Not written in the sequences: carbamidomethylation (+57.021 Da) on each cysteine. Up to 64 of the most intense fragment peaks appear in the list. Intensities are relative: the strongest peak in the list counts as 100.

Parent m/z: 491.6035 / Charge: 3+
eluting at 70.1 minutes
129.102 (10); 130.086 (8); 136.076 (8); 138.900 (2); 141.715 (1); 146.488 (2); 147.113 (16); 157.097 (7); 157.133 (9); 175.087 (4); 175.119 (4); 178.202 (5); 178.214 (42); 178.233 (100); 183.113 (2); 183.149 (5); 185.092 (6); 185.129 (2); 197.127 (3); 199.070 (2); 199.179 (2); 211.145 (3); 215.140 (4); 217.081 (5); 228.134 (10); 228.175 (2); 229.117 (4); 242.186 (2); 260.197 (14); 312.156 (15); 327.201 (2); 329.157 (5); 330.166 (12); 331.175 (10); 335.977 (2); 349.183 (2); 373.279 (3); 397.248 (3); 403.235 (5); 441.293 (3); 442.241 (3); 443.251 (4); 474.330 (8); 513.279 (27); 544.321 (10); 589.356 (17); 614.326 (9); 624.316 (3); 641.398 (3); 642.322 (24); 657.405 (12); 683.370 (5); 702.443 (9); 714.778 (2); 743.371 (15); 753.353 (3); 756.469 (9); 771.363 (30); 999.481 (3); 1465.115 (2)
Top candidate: AIRGDEELDTLIK, near certain
Modifications: none | Elemental formula: C63H109N17O23 | Calculated mass: 1471.7882 Da | Share of listed intensity explained: 46% | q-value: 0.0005 | Precursor neutral mass: 1471.789 Da | Cleavage: one end was not made by the enzyme | Residues the ladder does not order: A1-I2, R3-D5
Peak annotations: b7 771.363, b5 513.279, b6 642.322, y5 589.356, y1 147.113, a7 743.371, LDT-H2O internal 312.156, y2 260.197, LDT internal 330.166, y1-H2O 129.102, a2 157.133, y6 702.443, a6 614.326, y4 474.330, y1-NH3 130.086, RGD internal 329.157, LDTL internal 443.251, y3 373.279, IRGD internal 442.241, b6-H2O 624.316, b7-H2O 753.353, b9 999.481, b2 185.129, y2-H2O 242.186

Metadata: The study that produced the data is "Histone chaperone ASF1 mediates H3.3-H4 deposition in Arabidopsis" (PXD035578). Sampled organism(s): Arabidopsis thaliana. Recorded for this sample: strain: Col-0; method: IP-MS, 140 min gradient, Orbitrap. Protein cleavage by trypsin. Tandem mass spectra were obtained by HCD.